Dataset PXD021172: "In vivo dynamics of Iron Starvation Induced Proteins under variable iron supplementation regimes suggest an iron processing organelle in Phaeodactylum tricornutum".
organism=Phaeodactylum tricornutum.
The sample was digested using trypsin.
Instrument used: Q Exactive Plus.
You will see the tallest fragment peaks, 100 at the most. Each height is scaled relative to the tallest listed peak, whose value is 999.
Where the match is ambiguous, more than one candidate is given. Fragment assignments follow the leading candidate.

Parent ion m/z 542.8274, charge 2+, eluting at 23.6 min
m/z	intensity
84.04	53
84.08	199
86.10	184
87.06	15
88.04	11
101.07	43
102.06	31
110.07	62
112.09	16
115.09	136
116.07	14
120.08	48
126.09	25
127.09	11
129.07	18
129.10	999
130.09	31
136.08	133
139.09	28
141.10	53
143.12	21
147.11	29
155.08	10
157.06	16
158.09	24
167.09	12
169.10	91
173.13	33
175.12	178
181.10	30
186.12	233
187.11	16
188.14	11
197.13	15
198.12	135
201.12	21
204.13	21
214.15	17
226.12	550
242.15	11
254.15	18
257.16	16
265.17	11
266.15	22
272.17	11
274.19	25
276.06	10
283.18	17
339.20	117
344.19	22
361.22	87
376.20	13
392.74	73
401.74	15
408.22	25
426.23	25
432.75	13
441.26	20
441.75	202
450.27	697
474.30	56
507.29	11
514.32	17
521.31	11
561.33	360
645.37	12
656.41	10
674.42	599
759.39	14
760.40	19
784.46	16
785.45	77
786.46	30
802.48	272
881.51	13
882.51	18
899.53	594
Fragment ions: 175.12 -> y1+ +R, 274.19 -> y2+ +V, 361.22 -> y3+ +S, 474.30 -> y4+ +I, 561.33 -> y5+ +S, 674.42 -> y6+ +L, 802.48 -> y7+ +Q, 401.74 -> y7++, 899.53 -> y8+ +P, 450.27 -> y8++, 514.32 -> y9++ +K, 186.12 -> b2+ +GK, 283.18 -> b3+ +P, 158.09 -> y1-NH3+, 257.16 -> y2-NH3+, 344.19 -> y3-NH3+, 656.41 -> y6-H2O+, 784.46 -> y7-H2O+, 785.45 -> y7-NH3+, 392.74 -> y7-H2O++, 881.51 -> y8-H2O+, 882.51 -> y8-NH3+, 441.26 -> y8-H2O++, 441.75 -> y8-NH3++, 169.10 -> b2-NH3+, 265.17 -> b3-H2O+, 266.15 -> b3-NH3+, 507.29 -> b5-NH3+, 254.15 -> b5-NH3++, 173.13 -> int LS-CO, 187.11 -> int SV, 198.12 -> int PQ-CO, 201.12 -> int LS, 214.15 -> int QL-CO, 226.12 -> int PQ, 242.15 -> int QL, 339.20 -> int PQL, 426.23 -> int PQLS, 84.04 -> Imm-Q-NH3, 84.08 -> Imm-K-NH3, 86.10 -> Imm-L/I, 101.07 -> Imm-Q, 112.09 -> Imm-R-NH3
Suggested sequence: GKPQLSISVR (99%)
Molecular formula: C47H85N15O14
Monoisotopic mass: 1083.6400 Da
Precursor mass error: +0.2 ppm
Cleavages seen: 9 of 9
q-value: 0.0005
Protein match: Gfo/Idh/MocA-like oxidoreductase N-terminal domain-containing protein (PHATRDRAFT_49287, B7GA38)
Organism: Phaeodactylum tricornutum
Observed mass: 1083.640 Da
Termini: one end was not made by the enzyme